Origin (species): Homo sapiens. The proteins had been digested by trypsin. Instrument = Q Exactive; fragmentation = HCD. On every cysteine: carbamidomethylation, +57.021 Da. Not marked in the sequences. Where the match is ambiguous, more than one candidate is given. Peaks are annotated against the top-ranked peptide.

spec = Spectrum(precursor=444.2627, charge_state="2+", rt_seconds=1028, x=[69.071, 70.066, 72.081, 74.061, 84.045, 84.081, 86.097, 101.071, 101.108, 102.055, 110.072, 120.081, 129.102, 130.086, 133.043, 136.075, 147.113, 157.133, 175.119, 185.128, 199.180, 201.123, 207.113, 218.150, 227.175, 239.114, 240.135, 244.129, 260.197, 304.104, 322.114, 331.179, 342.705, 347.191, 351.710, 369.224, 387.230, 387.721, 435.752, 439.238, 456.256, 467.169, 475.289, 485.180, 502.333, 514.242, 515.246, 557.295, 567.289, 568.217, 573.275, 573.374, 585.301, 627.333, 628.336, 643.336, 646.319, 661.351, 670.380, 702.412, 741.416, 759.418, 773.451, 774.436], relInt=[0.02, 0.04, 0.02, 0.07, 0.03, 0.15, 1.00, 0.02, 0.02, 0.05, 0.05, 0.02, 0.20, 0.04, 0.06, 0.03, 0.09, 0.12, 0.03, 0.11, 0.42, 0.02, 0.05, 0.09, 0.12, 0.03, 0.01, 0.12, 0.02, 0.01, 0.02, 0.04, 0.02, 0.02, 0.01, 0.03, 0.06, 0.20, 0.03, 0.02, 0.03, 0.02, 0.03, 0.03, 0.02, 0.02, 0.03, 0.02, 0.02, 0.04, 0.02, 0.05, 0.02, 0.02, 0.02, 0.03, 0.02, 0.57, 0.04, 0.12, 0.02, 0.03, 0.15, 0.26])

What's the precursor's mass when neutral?
It comes to 886.511 Da, via (m/z − 1.00728) × 2.

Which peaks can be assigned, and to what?
y1 at 147.113, y2 at 218.150, y3 at 347.191, y4 at 475.289, y6 at 661.351, y6++ at 331.179, y7 at 774.436, y7++ at 387.721, b2 at 227.175, b6 at 670.380, b7 at 741.416, y1-H2O at 129.102, y1-NH3 at 130.086, y2-NH3 at 201.123, y6-H2O at 643.336, a2 at 199.180, prec-NH3++ at 435.752, imm. E-H2O at 84.045, imm. K-NH3 at 84.081, imm. L/I at 86.097, imm. K at 101.108, imm. E at 102.055

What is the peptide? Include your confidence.
* ILGEKEAK, very high